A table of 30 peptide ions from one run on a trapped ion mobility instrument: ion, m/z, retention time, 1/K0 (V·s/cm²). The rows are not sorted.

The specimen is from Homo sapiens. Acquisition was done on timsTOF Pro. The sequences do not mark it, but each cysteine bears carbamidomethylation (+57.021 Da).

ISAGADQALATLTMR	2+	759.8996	65.4	1.014
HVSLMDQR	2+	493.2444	21.9	0.829
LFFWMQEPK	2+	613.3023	78.6	0.932
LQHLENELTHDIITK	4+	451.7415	49.1	0.780
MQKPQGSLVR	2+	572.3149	21.4	0.895
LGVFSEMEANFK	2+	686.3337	73.4	0.970
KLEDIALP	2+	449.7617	57.1	0.786
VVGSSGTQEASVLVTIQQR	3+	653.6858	58.1	0.937
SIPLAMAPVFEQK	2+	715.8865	75.2	0.988
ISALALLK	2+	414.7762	61.7	0.769
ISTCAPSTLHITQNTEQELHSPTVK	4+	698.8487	50.4	0.933
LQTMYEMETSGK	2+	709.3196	42.4	0.955
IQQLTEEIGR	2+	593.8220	41.5	0.904
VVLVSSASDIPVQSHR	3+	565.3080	47.1	0.858
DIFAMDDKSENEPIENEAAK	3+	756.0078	55.8	0.892
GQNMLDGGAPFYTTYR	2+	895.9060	65.2	1.084
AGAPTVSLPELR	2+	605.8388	59.9	0.888
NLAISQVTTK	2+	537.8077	38.1	0.864
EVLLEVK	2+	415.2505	43.3	0.800
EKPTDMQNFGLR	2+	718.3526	42.1	0.973
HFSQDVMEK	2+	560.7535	23.4	0.883
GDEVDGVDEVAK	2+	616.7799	35.1	0.915
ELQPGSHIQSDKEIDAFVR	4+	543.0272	49.6	0.902
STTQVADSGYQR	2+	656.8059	21.8	0.918
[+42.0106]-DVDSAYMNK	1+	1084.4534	30.4	1.047
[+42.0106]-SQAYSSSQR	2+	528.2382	20.3	0.856
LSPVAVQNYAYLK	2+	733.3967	61.1	1.017
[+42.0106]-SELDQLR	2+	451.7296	50.7	0.820
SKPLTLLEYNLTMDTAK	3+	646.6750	70.6	0.853
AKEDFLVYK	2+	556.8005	38.7	0.863